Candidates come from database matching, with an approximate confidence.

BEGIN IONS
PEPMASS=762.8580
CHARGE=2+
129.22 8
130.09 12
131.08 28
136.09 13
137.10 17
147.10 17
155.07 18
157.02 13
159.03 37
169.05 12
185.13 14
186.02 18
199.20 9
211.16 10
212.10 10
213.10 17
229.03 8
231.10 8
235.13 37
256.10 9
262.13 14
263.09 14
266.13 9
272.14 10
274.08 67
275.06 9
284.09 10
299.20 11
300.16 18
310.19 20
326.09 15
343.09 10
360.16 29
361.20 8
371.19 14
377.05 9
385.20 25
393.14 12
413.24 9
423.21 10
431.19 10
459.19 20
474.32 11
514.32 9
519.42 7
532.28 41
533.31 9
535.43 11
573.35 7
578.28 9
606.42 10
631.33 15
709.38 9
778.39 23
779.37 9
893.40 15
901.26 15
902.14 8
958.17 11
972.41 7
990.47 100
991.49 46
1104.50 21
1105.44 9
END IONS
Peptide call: SADFNPDFVFTEK[Label:13C(6)15N(2)] [99%]
Elemental formula: C64[13C]6H97N13[15N]2O23; Calculated monoisotopic mass: 1523.7024 Da; Intensity explained: 49%; Protein: Probable ATP-dependent RNA helicase DDX27 (DDX27, Q96GQ7); Protein's organism: Homo sapiens; Precursor neutral mass: 1523.701 Da; Order not fixed by the main ion series: S1-A2
Peak assignments:
131.08 → a2+
137.10 → y1-H2O+
155.07 → y1+
159.03 → b2+
256.10 → b3-H2O+
266.13 → y2-H2O+
274.08 → b3+
284.09 → y2+
385.20 → y3+
393.14 → a4+
532.28 → y4+
533.31 → y4+ iso1
631.33 → y5+
778.39 → y6+
779.37 → y6+ iso1
893.40 → y7+
972.41 → y8-H2O+
990.47 → y8+
991.49 → y8+ iso1
1104.50 → y9+
1105.44 → y9+ iso1

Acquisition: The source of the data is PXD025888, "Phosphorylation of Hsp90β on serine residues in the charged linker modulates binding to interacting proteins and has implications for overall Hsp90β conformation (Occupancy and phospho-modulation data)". Biological source: Homo sapiens. The spectra were recorded on Orbitrap Fusion. Fragments were measured at unit resolution, so match them within 0.5 m/z.